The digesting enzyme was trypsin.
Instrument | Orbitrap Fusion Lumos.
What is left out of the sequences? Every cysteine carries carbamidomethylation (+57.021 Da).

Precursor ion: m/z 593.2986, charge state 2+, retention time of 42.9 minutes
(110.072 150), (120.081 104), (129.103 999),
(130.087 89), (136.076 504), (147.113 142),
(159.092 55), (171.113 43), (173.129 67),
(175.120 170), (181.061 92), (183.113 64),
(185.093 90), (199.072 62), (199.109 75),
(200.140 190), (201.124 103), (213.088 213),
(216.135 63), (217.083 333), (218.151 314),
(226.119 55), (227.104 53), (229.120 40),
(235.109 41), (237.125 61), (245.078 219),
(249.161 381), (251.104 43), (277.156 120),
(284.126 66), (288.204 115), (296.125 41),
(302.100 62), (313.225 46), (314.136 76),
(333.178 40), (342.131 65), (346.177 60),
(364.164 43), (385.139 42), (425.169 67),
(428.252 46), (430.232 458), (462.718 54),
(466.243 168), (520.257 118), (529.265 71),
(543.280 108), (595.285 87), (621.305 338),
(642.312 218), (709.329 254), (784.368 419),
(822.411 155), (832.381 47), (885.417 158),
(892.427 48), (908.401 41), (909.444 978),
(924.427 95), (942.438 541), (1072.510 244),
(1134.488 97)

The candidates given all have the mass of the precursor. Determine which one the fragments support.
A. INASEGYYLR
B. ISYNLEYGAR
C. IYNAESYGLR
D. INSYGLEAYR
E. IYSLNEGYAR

Candidate E. Count of matched b and y ions: 3 for A, 6 for B, 5 for C, 2 for D and 8 for E.

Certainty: confident, 99%
What each peak is: 909.444 y8 | 136.076 imm(Y) | 249.161 a2 | 709.329 y6 | 1072.510 y9 | 175.120 y1 | 466.243 y4 | 822.411 y7 | 277.156 b2 | 595.285 y5 | 346.177 b3-H2O | 892.427 y8-NH3